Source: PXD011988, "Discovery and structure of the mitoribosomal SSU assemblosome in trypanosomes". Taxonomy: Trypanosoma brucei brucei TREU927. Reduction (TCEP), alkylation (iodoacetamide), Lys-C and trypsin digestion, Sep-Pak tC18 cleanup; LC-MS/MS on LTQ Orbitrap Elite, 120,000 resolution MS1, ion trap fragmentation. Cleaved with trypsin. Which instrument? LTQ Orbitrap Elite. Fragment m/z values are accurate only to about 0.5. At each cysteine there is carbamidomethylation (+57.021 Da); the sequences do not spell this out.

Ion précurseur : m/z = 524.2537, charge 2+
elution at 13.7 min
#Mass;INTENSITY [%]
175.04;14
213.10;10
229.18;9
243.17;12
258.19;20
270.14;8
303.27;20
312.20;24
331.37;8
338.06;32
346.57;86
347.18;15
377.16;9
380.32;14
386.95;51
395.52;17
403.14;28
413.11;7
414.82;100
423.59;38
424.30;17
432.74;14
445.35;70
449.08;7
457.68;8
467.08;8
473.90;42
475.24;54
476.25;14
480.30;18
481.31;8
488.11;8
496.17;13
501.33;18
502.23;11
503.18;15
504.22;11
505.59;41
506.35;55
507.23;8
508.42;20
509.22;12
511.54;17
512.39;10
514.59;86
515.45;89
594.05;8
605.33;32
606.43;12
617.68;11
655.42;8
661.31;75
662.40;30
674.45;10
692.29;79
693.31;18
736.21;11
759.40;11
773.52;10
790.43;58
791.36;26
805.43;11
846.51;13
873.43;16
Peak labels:
| m/z | ion |
|---|---|
| 175.04 | y1 |
| 312.20 | y2 |
| 475.24 | y3 |
| 661.31 | y4 |
| 331.37 | y4²⁺ |
| 790.43 | y5 |
| 445.35 | y6²⁺ |
| 473.90 | y7²⁺ |
| 258.19 | b3 |
| 873.43 | b7 |
| 515.45 | precursor-H2O²⁺ |
| 476.25 | y3 iso1 |
| 662.40 | y4 iso1 |
| 791.36 | y5 iso1 |
Hits: {"TGVEWYHR": "99%"}
Modifications: none
Elemental formula: C48H66N14O13
Monoisotopic mass: 1046.4934 Da
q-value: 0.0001
Organism: Trypanosoma brucei
Neutral mass: 1046.493 Da
Residues the ladder does not order: none